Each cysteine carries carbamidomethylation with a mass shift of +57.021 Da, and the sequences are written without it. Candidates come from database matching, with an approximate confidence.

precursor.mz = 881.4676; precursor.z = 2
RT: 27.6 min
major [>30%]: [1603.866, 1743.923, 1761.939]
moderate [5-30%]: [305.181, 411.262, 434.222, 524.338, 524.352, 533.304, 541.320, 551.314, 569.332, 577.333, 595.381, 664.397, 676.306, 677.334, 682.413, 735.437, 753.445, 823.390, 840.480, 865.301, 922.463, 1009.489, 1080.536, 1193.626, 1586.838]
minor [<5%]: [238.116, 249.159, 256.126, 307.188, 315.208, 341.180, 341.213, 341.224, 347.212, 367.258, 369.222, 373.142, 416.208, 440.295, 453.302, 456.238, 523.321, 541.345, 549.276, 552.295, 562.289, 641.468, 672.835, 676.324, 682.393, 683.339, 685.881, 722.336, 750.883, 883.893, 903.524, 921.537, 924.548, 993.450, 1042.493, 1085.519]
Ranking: {"GTPLSLIASVFNQEGTK": "99%"}
Mods: none | Molecular formula: C78H128N20O26 | Monoisotopic mass: 1760.9309 Da | Precursor mass error: -5.8 ppm | Intensity explained: 68% | Bonds covered: 12 of 16 | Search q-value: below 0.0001 | Observed mass: 1760.921 Da | Order taken from the database: G1-T2, L4-S5, G15-K17
Interpreted peaks: b3-H2O = 238.116 | b3 = 256.126 | y3 = 305.181 | internal PLSL = 411.262 | y4-H2O = 416.208 | y4 = 434.222 | b5 = 456.238 | b6-H2O = 551.314 | y5 = 562.289 | b6 = 569.332 | internal PLSLIA = 595.381 | b7-H2O = 664.397 | y6 = 676.324 | b7 = 682.413 | b8-H2O = 735.437 | b8 = 753.445 | y7 = 823.390 | b9 = 840.480 | b10-H2O = 921.537 | y8 = 922.463 | y9 = 1009.489 | y10 = 1080.536 | y11 = 1193.626 | y15-NH3 = 1586.838 | y15 = 1603.866 | precursor = 1761.939

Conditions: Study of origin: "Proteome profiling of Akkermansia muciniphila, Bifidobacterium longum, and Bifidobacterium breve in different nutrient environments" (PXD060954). The sample comes from Akkermansia muciniphila ATCC BAA-835. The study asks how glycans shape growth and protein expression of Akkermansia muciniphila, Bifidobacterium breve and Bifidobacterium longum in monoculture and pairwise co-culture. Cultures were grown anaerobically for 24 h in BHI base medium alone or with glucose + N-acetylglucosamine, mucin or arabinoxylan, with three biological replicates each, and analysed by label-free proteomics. Digestion of the proteins employed trypsin. Instrument | timsTOF Pro.